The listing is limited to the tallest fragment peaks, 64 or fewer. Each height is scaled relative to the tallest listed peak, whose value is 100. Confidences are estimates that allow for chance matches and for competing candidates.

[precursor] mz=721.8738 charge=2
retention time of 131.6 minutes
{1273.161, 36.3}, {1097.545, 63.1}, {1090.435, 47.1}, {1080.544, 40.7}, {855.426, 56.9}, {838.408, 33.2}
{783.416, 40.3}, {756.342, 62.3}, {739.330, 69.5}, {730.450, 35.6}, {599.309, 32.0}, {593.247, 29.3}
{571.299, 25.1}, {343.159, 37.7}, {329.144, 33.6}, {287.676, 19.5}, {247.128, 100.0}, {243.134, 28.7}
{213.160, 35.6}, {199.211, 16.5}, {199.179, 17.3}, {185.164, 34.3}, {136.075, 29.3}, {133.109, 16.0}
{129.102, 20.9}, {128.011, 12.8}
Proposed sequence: GGVDLANEVLEVID (prob. 90%)
Molecular formula: C62H103N15O24 | Cleavages seen: 5 of 13 | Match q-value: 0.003 | Protein: Formate--tetrahydrofolate ligase (fhs, Q99TD2) | Position in protein: 415-428 | Organism: Staphylococcus aureus | Neutral mass: 1441.733 Da | Specificity: one end was not made by the enzyme | Order not fixed by the main ion series: G1-D4, L5-E8, L10-E11, I13-D14
Identified fragments: 247.128 (y(2)); 329.144 (b(4)); 756.342 (b(8)); 855.426 (b(9)); 1097.545 (b(11)); 739.330 (b(8)-17); 185.164 (internal VL-28); 213.160 (internal VL); 243.134 (internal LE); 343.159 (internal NEV)

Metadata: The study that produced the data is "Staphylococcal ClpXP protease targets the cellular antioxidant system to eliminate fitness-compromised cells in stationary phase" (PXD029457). The sample was obtained from Staphylococcus aureus. For digestion, trypsin was used. What were the spectra measured on? Orbitrap Fusion Lumos.